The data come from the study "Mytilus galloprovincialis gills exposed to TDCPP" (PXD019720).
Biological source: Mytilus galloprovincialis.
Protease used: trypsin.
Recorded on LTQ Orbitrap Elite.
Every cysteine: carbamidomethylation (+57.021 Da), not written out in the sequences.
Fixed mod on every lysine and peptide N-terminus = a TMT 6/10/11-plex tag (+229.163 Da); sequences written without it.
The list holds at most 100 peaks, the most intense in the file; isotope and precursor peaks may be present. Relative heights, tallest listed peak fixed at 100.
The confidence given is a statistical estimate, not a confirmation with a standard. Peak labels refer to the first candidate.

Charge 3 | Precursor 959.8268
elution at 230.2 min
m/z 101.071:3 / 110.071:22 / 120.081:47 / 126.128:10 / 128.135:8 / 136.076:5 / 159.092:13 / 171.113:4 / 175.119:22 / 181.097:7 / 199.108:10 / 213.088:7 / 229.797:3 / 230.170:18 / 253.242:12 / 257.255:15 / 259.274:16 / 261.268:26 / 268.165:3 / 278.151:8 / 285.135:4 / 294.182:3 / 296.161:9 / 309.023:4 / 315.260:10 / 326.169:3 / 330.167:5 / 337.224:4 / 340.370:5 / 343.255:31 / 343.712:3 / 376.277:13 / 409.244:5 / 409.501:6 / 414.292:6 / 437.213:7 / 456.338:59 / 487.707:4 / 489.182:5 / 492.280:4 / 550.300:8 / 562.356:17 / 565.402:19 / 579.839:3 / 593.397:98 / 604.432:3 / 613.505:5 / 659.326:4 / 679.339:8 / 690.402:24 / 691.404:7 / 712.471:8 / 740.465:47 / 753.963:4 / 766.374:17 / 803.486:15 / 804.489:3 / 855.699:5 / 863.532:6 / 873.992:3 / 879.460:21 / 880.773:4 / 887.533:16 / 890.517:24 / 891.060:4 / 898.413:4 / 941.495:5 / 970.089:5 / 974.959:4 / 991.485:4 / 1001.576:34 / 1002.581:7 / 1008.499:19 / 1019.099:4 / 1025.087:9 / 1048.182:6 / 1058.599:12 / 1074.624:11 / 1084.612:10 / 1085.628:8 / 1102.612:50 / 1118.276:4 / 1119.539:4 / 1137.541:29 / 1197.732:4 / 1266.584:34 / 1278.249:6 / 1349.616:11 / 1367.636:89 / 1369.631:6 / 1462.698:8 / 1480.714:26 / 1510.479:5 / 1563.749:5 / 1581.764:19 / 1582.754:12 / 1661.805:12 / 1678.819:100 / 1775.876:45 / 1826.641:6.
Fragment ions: y1 +R 175.12, y3 +FD 437.21, y4 +L 550.30, y5 +E 679.34, y6 +S 766.37, y7 +I 879.46, y8 +E 1008.50, y9 +E 1137.54, y10 +E 1266.58, y11 +T 1367.64, y12 +I 1480.71, y13 +T 1581.76, y14 +P 1678.82, y15 +P 1775.88, b1 +I 343.26, b2 +L 456.34, b3 +H 593.40, b4 +F 740.47, b5 +F 887.53, b6 +N 1001.58, y9-H2O 1119.54, y11-H2O 1349.62, y12-H2O 1462.70, y13-H2O 1563.75, b7-H2O 1084.61, a1 315.26, a3 565.40, a4 712.47, internal TP-CO 171.11, internal TP-H2O 181.10, internal TP 199.11, internal TPP-H2O 278.15, internal HF 285.14, internal TPP 296.16, internal EIS 330.17, internal PPTI 409.24, internal TEEE 489.18, immonium H 110.07, immonium F 120.08, intact tag 230.17, reporter 126.13, reporter 128.14, b6 M+1 1002.58, y13 M+1 1582.75
ID: ILHFFNTPPTITEEEISELFDR
Match confidence: probable, 90%
Runners-up: none
Mods: only the fixed ones; Formula: C130[13C]4H202N29[15N]O40; Theoretical neutral mass: 2876.4799 Da; Explained intensity: 68%; Bonds covered: 20 of 21; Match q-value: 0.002; Measured neutral mass: 2876.459 Da